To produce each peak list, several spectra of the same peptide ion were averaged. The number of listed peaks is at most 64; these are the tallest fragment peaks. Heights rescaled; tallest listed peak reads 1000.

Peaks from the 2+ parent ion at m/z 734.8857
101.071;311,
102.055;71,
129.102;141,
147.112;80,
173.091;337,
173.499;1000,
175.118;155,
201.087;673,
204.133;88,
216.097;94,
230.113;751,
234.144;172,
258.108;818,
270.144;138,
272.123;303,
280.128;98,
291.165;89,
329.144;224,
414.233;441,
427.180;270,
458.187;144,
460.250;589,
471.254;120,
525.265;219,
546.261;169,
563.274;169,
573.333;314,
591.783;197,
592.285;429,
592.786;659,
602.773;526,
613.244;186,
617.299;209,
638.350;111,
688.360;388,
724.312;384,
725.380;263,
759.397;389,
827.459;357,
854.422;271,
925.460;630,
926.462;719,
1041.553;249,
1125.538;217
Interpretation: KSKAEAESLYQSK
Probability: 0.99
Modified residues: none | Taxon: Homo sapiens | Order taken from the database: K1-K3, A4-E5, Y10-Q11
Fragment matches:
101.071;311 imm. Q,
102.055;71 imm. E,
129.102;141 y1-H2O,
147.112;80 y1,
173.091;337 unassigned,
173.499;1000 unassigned,
175.118;155 unassigned,
201.087;673 unassigned,
204.133;88 unassigned,
216.097;94 unassigned,
230.113;751 unassigned,
234.144;172 y2,
258.108;818 unassigned,
270.144;138 unassigned,
272.123;303 int AEA,
280.128;98 unassigned,
291.165;89 unassigned,
329.144;224 unassigned,
414.233;441 unassigned,
427.180;270 unassigned,
458.187;144 unassigned,
460.250;589 unassigned,
471.254;120 unassigned,
525.265;219 y4,
546.261;169 unassigned,
563.274;169 y10²⁺,
573.333;314 unassigned,
591.783;197 unassigned,
592.285;429 unassigned,
592.786;659 unassigned,
602.773;526 unassigned,
613.244;186 unassigned,
617.299;209 unassigned,
638.350;111 y5,
688.360;388 unassigned,
724.312;384 unassigned,
725.380;263 y6,
759.397;389 unassigned,
827.459;357 unassigned,
854.422;271 y7,
925.460;630 y8,
926.462;719 y8 M+1,
1041.553;249 unassigned,
1125.538;217 y10

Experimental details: Source species: Homo sapiens. The fragments were produced by HCD.